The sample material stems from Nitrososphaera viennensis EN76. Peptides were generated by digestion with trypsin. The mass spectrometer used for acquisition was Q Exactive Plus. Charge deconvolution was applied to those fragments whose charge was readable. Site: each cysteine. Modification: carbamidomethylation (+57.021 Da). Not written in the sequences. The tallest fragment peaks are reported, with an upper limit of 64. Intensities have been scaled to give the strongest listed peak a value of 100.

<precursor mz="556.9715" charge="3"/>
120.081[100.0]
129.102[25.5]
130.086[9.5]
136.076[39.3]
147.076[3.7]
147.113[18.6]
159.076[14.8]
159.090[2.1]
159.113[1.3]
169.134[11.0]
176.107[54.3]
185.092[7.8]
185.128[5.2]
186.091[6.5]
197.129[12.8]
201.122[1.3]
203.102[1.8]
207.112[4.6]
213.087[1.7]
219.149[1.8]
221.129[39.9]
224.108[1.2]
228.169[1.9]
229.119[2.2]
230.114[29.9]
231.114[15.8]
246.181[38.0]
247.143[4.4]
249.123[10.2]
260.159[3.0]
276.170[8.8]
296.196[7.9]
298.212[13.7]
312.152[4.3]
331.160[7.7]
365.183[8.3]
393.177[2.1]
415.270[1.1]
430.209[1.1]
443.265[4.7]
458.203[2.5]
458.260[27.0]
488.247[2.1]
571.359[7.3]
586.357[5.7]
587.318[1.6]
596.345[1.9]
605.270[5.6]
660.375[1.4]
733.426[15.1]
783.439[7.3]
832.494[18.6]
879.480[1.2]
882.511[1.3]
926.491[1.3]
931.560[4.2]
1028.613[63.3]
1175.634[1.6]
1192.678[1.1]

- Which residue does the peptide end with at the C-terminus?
  That is lysine (K).

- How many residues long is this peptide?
  Peptide length = 15 residues.

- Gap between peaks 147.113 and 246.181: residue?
  Gap: 99.068 | Match: valine (V) | Residue mass: 99.068

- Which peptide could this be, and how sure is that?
  FTTGAYPVVFKPDVK (0.99)

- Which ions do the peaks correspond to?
  147.113 y1 | 246.181 y2 | 458.260 y4 | 586.357 y5 | 733.426 y6 | 832.494 y7 | 931.560 y8 | 1028.613 y9 | 596.345 y10++ | 660.375 y12++ | 249.123 b2 | 129.102 y1-H2O | 130.086 y1-NH3 | 228.169 y2-H2O | 231.114 b2-H2O | 221.129 a2 | 159.076 TG internal | 169.134 PV-CO internal | 185.092 PD-CO internal | 197.129 PV internal | 203.102 TT internal | 213.087 PD internal | 219.149 VF-CO internal | 230.114 TGA internal | 247.143 VF internal | 276.170 FK internal | 296.196 PVV internal | 331.160 TTGA internal | 393.177 TGAY internal | 443.265 PVVF internal | 488.247 FKPD internal | 571.359 PVVFK internal | 120.081 imm(F) | 136.076 imm(Y)

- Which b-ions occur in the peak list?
  b2.

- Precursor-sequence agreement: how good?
  Error in ppm: +0.2 (calculated m/z 556.9714).